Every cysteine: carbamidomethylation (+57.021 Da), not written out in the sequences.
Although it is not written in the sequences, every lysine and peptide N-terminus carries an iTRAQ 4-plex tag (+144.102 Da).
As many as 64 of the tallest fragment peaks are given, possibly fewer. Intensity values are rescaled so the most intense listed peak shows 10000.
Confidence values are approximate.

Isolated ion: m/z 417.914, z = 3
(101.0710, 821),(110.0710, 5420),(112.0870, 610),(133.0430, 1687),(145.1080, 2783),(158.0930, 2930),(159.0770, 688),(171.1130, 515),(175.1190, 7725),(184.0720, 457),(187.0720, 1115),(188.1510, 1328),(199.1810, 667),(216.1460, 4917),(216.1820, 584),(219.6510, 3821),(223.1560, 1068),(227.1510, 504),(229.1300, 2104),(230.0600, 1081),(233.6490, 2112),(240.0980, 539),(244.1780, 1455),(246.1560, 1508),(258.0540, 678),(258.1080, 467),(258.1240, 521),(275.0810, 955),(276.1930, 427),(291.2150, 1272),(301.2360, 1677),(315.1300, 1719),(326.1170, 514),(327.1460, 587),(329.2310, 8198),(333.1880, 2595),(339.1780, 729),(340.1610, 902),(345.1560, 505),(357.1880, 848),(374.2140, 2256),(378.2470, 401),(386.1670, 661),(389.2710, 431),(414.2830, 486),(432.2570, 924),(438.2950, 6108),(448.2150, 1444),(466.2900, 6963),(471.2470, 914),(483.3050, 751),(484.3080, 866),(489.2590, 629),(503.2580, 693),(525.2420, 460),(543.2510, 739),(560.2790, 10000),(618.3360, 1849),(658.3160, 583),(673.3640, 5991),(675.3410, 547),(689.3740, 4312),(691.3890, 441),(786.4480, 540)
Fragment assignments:
* 175.1190 = y1
* 246.1560 = y2
* 374.2140 = y3
* 503.2580 = y4
* 560.2790 = y5
* 673.3640 = y6
* 786.4480 = y7
* 216.1460 = b1
* 329.2310 = b2
* 466.2900 = b3
* 233.6490 = b3(2+)
* 158.0930 = y1-NH3
* 229.1300 = y2-NH3
* 357.1880 = y3-NH3
* 543.2510 = y5-NH3
* 188.1510 = a1
* 301.2360 = a2
* 438.2950 = a3
* 159.0770 = int GE-CO
* 171.1130 = int IG
* 187.0720 = int GE
* 240.0980 = int EQ-H2O
* 258.1080 = int EQ
* 315.1300 = int GEQ
* 386.1670 = int GEQA
* 101.0710 = imm(Q)
* 110.0710 = imm(H)
* 112.0870 = imm(R-NH3)
* 145.1080 = intact tag
Best candidate: AIHIIGEQAR 99%
Modified residues: only the fixed ones; Explained intensity: 69%; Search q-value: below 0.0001; Protein: Sperm-associated antigen 16 protein (Spag16, Q8K450); Residues: 73-82; Protein's organism: Mus musculus; Precursor neutral mass: 1250.720 Da; Order not fixed by the main ion series: none

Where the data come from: Sample organism: Mus musculus. Sample conditions: material: sperm; itraq mix: Cmtm4 knockout and wild type. The proteins had been digested by trypsin. The spectra were recorded on Q Exactive.